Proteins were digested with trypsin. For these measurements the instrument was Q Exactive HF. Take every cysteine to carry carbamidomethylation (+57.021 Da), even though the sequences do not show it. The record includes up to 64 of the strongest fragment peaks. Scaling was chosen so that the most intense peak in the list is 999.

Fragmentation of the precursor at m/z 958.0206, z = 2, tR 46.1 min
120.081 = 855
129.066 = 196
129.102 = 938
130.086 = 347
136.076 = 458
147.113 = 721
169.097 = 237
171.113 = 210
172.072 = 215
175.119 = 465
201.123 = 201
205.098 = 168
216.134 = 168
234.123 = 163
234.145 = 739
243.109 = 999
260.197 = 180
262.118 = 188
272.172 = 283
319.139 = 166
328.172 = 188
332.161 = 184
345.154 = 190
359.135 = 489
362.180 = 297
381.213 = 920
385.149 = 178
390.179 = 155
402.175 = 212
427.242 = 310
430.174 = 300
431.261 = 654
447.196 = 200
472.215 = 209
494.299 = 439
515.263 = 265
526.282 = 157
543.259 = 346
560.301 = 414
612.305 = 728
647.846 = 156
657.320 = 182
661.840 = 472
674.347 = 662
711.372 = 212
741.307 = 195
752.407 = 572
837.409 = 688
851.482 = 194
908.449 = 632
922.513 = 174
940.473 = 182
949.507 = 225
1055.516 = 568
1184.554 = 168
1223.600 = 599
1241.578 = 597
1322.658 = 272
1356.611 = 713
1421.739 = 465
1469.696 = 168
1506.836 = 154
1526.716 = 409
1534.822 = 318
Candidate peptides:
- GNRVPLDVAEGDVVIFSK 99%
Calculated monoisotopic mass: 1914.0211 Da
Error: +2.9 ppm
Intensity explained: 44%
Cleavages seen: 13 of 17
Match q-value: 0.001
Measured neutral mass: 1914.027 Da
Order not fixed by the main ion series: G1-N2, P5-D7, G11-D12
Assigned peaks: 129.10 is y_1-H2O; 381.21 is y_3; 120.08 is imm(F); 234.15 is y_2; 612.31 is b_12++; 147.11 is y_1; 1223.60 is b_12; 752.41 is b_7; 661.84 is b_13++; 1421.74 is b_14; 494.30 is y_4; 130.09 is y_1-NH3; 1534.82 is b_15; 427.24 is b_4; 1322.66 is b_13; 949.51 is p-NH3++; 172.07 is b_2; 711.37 is b_14++; 851.48 is b_8; 328.17 is b_3; 922.51 is b_9; 216.13 is y_2-H2O; 526.28 is b_10++; 1506.84 is a_15